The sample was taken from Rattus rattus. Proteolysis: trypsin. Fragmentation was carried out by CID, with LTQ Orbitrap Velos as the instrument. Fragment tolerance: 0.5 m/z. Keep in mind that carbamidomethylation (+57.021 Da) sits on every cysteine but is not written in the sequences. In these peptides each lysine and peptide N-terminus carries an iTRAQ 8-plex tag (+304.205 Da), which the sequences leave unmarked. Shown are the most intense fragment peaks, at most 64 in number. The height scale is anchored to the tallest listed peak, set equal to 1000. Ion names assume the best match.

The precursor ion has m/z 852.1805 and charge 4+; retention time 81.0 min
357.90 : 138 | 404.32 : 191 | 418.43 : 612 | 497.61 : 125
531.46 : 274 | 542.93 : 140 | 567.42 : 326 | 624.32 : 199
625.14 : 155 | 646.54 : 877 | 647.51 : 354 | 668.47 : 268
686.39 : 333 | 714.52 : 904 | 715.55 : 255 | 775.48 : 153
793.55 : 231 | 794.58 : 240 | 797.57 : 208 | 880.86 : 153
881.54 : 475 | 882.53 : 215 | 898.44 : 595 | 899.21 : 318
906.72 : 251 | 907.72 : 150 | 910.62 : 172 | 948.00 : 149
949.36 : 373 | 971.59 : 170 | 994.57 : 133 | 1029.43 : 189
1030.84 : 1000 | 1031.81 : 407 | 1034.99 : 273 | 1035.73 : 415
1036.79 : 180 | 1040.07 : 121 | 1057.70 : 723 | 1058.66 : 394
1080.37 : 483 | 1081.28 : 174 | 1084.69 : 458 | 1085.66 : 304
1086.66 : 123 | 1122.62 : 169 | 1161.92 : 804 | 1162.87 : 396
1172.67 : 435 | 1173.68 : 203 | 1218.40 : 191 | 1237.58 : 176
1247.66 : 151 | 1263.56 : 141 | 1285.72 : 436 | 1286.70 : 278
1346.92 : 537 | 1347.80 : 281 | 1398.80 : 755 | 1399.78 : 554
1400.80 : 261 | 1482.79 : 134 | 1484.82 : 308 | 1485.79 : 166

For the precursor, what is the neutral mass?
Subtract 1.00728 from the m/z and multiply the result by 4: 3404.693 Da.

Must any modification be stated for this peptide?
Yes. Reportable: oxidation on M3 and oxidation on M17.

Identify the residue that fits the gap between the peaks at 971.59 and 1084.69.
Observed 113.10, residue mass 113.08, matched to leucine or isoleucine (L/I).

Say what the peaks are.
881.54 is y7+; 994.57 is y8+ +I; 1122.62 is y9+ +Q; 1237.58 is y10+ +D; 949.36 is y13++ +NKI; 1030.84 is y14++ +Y; 1080.37 is y15++ +V; 1161.92 is y16++ +Y; 1218.40 is y17++ +L; 898.44 is y19+++ +PC; 404.32 is b1+ +V; 567.42 is b2+ +Y; 714.52 is b3+ +M(ox); 357.90 is b3++; 971.59 is b5+ +PC; 1084.69 is b6+ +L; 542.93 is b6++; 1247.66 is b7+ +Y; 1263.56 is b15++; 793.55 is b4-H2O+; 794.58 is y6+ or b4-NH3+; 1346.92 is y19++ or b8+; 715.55 is b3+ M+1; 882.53 is y7+ M+1; 1085.66 is b6+ M+1

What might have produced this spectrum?
VYM(ox)PCLYVYNKIDQISM(ox)EEVDR
ID confidence: 99%

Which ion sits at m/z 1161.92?
The annotation at m/z 1161.92 is y16++, which stands for the last 16 residues (YVYNKIDQISMEEVDR), charge 2+.

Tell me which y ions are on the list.
y7, y8, y9, y10, y13, y14, y15, y16, y17 and y19.

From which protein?
Developmentally-regulated GTP-binding protein 2 (Drg2, A6HF46, Rattus norvegicus), residues 237 to 258.